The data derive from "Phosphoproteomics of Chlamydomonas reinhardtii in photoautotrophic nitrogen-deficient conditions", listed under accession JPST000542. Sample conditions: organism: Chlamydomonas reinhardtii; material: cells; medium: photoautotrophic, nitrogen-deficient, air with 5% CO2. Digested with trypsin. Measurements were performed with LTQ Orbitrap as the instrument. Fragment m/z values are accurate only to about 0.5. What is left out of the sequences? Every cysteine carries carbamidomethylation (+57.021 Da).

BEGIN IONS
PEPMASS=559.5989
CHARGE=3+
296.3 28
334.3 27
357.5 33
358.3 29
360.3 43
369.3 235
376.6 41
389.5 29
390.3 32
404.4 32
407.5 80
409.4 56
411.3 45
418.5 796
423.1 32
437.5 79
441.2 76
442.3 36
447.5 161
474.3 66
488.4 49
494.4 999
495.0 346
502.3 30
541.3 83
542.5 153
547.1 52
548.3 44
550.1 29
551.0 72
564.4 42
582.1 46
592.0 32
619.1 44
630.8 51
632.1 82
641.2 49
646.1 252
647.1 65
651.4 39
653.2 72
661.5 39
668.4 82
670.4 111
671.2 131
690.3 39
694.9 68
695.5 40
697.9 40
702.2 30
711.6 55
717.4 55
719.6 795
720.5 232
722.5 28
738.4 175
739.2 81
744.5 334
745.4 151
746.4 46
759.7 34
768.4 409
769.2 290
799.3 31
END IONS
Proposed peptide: [+42.0106]-VFKFPT[+79.9663]PPGT[+79.9663]QKK, very high, 99%
Formula: C73H115N17O24P2 | Calculated mass: 1675.7776 Da | Share of listed intensity explained: 41% | Cleavages seen: 4 of 12 | Precursor neutral mass: 1675.775 Da | Order not shown by the fragments: F2-F4, P5-T6, P8-K13
What each peak is: 369.3 is y7-H3PO4 2+, 418.5 is y7 2+, 564.4 is b4, 646.1 is y11-H3PO4 2+, 719.6 is y12-H3PO4 2+, 738.4 is y6, 739.2 is y6 isotope, 744.5 is b6-H3PO4, 745.4 is b6-H3PO4 isotope, 768.4 is y12 2+